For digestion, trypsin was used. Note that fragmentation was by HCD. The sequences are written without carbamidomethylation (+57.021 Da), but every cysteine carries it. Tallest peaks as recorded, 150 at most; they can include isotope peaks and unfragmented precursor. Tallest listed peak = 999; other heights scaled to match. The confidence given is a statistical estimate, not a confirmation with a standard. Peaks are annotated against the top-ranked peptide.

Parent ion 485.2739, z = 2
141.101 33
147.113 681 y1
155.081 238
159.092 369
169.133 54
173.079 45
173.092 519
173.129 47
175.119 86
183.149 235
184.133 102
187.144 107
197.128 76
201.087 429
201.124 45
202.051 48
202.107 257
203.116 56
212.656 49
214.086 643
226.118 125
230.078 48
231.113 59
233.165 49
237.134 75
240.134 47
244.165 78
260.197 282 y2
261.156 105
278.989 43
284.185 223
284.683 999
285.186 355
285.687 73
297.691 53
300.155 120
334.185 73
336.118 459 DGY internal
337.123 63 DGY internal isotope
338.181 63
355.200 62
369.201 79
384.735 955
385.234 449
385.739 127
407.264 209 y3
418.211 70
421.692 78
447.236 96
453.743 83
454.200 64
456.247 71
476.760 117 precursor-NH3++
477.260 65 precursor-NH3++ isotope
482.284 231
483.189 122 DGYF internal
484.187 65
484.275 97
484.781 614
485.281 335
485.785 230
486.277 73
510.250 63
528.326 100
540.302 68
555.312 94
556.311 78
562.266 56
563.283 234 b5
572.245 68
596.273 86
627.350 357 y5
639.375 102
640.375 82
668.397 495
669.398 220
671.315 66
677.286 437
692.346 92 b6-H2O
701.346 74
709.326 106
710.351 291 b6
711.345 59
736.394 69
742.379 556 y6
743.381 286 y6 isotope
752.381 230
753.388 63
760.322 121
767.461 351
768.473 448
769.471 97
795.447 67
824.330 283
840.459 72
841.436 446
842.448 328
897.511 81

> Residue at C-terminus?
K (lysine).

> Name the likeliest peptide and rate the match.
KVDGYFLK, 99%

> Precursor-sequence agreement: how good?
The calculated m/z comes out at 485.2738, for an error of +0.1 ppm.